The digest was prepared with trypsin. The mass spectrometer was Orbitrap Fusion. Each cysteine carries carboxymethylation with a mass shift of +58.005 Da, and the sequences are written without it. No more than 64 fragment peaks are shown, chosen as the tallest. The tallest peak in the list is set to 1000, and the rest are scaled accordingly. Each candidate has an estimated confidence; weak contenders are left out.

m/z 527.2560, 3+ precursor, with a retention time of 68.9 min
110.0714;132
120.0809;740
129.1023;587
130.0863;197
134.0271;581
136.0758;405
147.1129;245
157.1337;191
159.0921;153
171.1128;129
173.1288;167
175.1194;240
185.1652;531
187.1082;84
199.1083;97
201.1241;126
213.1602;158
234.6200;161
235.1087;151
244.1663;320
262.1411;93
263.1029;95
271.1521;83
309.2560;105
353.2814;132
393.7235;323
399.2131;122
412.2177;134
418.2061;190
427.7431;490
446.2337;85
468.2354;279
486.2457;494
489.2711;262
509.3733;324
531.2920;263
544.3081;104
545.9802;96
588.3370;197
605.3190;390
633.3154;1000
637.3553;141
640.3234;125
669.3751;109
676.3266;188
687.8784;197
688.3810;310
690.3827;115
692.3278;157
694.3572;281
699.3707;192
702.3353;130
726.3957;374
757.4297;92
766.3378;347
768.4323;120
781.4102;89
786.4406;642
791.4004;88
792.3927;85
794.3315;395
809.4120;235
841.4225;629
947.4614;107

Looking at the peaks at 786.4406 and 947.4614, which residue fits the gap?
Gap 161.0208: cysteine (C) with carboxymethylation, residue mass 161.0147.

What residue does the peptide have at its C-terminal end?
That is lysine (K).

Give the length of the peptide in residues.
Its length is 13 residues.

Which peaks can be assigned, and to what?
mz,ion
633.3154,b5
120.0809,imm. F
786.4406,y7
129.1023,y1-H2O
486.2457,b4
794.3315,b6
605.3190,a5
766.3378,a6
393.7235,y7^2+
468.2354,b4-H2O
489.2711,y4
147.1129,y1
588.3370,y5
130.0863,y1-NH3
234.6200,b4-H2O^2+
399.2131,b3
768.4323,y7-H2O
947.4614,y8
262.1411,y2
271.1521,b2

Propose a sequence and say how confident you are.
RNQSFCPTVNLDK
Match confidence: secure